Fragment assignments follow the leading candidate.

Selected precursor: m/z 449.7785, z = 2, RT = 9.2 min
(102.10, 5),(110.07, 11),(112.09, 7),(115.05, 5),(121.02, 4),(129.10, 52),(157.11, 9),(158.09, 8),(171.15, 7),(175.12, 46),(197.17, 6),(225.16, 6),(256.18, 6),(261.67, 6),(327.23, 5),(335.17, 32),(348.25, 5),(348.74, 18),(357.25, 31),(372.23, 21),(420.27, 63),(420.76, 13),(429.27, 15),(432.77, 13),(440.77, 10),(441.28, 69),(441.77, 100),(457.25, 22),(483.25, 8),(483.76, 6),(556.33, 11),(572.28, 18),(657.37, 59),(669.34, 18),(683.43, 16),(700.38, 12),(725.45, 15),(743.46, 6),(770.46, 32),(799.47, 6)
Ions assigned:
| m/z | ion |
|---|---|
| 175.12 | y(1) |
| 457.25 | y(4) |
| 556.33 | y(5) |
| 657.37 | y(6) |
| 770.46 | y(7) |
| 157.11 | y(1)-H2O |
| 158.09 | y(1)-NH3 |
| 225.16 | b(2)-NH3 |
| 440.77 | precursor-H2O^2 |
| 112.09 | immonium R-NH3 |
Hits:
1. KLTVNPAR: almost certain, 99%
PTMs: none; Formula: C39H71N13O11; Error: +3.2 ppm; Intensity explained: 26%; Cleavages seen: 5 of 7; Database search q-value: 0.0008; Neutral mass: 897.542 Da; Order taken from the database: N5-A7

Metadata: The sample was prepared from Desulfofundulus sp. TPOSR. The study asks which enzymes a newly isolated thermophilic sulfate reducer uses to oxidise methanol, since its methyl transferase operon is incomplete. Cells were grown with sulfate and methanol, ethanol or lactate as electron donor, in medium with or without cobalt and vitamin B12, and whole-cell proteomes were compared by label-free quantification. Sample details: strain: TPOSR (DSM 110707); genome: GCF_011393055.1; material: cells; treatment: lactate (20 mM) as electron donor; time: mid-exponential phase. Digestion enzyme: trypsin. Data were collected with HCD fragmentation on Orbitrap Exploris 480.